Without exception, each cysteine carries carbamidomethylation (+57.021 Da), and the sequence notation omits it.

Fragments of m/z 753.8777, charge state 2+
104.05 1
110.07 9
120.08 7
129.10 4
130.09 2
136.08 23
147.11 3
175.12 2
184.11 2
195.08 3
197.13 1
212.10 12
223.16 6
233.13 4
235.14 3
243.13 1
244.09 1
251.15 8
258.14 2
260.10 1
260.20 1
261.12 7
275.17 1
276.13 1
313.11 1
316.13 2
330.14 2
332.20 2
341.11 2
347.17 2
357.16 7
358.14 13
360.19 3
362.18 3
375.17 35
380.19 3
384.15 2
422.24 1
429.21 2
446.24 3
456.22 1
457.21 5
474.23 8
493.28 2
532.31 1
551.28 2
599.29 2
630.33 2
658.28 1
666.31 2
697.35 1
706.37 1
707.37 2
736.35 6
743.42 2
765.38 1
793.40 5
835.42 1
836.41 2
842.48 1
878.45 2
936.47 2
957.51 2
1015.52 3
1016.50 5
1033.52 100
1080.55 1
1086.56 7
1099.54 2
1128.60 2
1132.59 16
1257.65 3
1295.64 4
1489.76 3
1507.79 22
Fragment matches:
| m/z | ion |
|---|---|
| 175.12 | y1 |
| 599.29 | y4 |
| 736.35 | y5 |
| 835.42 | y6 |
| 936.47 | y7 |
| 1033.52 | y8 |
| 1132.59 | y9 |
| 212.10 | b2 |
| 375.17 | b3 |
| 474.23 | b4 |
| 1015.52 | y8-H2O |
| 1016.50 | y8-NH3 |
| 195.08 | b2-NH3 |
| 357.16 | b3-H2O |
| 358.14 | b3-NH3 |
| 456.22 | b4-H2O |
| 457.21 | b4-NH3 |
| 184.11 | a2 |
| 347.17 | a3 |
| 446.24 | a4 |
| 197.13 | internal VP |
| 233.13 | internal PY-CO |
| 261.12 | internal PY |
| 360.19 | internal PYV |
| 110.07 | imm. H |
| 120.08 | imm. F |
| 136.08 | imm. Y |
Interpretation: NPYVPTVHFNYR (firm, 99%)
Mods: none
Chemical formula: C71H99N19O18
Monoisotopic mass: 1505.7415 Da
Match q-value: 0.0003
Protein: coproporphyrinogen oxidase (NEMVEDRAFT_v1g229388, A7S4S5)
Position in protein: 118-129
Residues whose order the peaks leave open: N1-P2, F9-Y11

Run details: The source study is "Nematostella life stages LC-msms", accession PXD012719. Organism: Nematostella vectensis. Digestion protease: trypsin. Instrument of acquisition: Q Exactive. Fragment peaks have been charge-reduced to 1+ wherever their charge could be determined.